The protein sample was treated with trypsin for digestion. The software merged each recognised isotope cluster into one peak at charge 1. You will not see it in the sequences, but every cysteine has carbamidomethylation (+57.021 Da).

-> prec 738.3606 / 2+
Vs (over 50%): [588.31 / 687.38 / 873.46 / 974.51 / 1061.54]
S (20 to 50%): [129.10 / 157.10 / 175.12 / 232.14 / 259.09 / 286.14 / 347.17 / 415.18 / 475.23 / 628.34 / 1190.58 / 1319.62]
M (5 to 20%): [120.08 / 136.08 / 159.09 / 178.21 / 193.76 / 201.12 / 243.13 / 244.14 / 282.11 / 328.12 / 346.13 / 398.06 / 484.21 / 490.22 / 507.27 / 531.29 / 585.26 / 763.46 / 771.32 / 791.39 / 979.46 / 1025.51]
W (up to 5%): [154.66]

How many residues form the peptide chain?
Number of residues: 12.

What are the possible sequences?
- [Carbamyl]-IEESTWVLQDGR: 0.90

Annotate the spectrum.
y1+ 175.12 | y2+ 232.14 | y3+ 347.17 | y4+ 475.23 | y5+ 588.31 | y6+ 687.38 | y7+ 873.46 | y8+ 974.51 | y9+ 1061.54 | y10+ 1190.58 | y11+ 1319.62 | b1+ 157.10 | b2+ 286.14 | b3+ 415.18 | b4-H2O+ 484.21 | b5-H2O+ 585.26 | b6-H2O+ 771.32 | a1+ 129.10 | internal-EE 259.09 | internal-EES-H2O 328.12 | internal-EES 346.13 | imm W 159.09

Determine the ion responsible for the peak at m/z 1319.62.
You are looking at y11+ at m/z 1319.62, which corresponds to the last 11 residues (EESTWVLQDGR), charge 1+.